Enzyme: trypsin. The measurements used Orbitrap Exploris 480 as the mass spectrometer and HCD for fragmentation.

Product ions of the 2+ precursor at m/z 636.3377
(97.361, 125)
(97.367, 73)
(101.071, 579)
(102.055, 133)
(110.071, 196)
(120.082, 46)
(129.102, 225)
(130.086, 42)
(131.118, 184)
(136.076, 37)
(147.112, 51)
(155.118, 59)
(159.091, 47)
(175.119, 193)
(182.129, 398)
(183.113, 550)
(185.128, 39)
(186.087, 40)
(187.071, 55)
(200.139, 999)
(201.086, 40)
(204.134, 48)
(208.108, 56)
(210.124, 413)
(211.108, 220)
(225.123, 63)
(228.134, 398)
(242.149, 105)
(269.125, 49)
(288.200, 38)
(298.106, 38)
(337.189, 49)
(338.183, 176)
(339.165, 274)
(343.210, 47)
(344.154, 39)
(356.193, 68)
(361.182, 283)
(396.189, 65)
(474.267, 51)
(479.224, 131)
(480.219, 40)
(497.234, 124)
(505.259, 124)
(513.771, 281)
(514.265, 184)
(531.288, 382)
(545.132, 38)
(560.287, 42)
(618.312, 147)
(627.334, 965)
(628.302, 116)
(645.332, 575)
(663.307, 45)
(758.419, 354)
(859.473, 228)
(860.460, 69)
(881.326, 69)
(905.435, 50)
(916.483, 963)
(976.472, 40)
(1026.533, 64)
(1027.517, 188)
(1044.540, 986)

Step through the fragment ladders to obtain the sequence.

Precursor: m/z 636.3377; charge: 2+; neutral mass: 1270.661 Da.

y series, C-terminal residue first, counted from water plus a proton (19.018):
y1 175.119: +156.101 = R
y(n) 361.182: +186.063 = tentatively W, or A + D, or E + G, order unknown
y(n) 474.267: +113.085 = L/I
y(n) 531.288: +57.021 = G
y(n) 645.332: +114.044 = N
y(n) 758.419: +113.087 = L/I
y(n) 859.473: +101.054 = T
y(n) 916.483: +57.010 = G
y(n) 1044.540: +128.057 = Q
From the last y ion to the whole peptide (MH+): 227.13 = tentatively A + R, or L/I + N, or Q + V, order unknown

b-ion series, N-terminus onward, starting at 1.007 (a proton):
b2 228.134: +227.127 = tentatively A + R, or L/I + N, or Q + V, order unknown
b3 356.193: +128.059 = Q
b5 514.265: +158.072 = tentatively A + S, or G + T, order unknown

Reading, N- to C-terminus: (227.127 Da)QGTLNGL(186.063 Da)R (unresolved stretches are given as masses). I and L are not distinguished.

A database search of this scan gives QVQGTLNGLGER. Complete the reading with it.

- QV: calculated 227.127, observed 227.127
- GE: calculated 186.064, observed 186.063
The peptide's calculated mass is 1270.663 Da.

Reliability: very strong
Peak identities: y1+ = 175.119 | y3+ = 361.182 | y4+ = 474.267 | y5+ = 531.288 | y6+ = 645.332 | y7+ = 758.419 | y8+ = 859.473 | y9+ = 916.483 | y10+ = 1044.540 | b2+ = 228.134 | b3+ = 356.193 | b5+ = 514.265 | y3-NH3+ = 344.154 | y6-NH3+ = 628.302 | y10-H2O+ = 1026.533 | y10-NH3+ = 1027.517 | y10-H2O++ = 513.771 | b2-H2O+ = 210.124 | b2-NH3+ = 211.108 | b3-H2O+ = 338.183 | b3-NH3+ = 339.165 | b4-NH3+ = 396.189 | b5-NH3+ = 497.234 | a1+ = 101.071 | a2+ = 200.139 | QG internal = 186.087 | GE internal = 187.071 | imm(E) = 102.055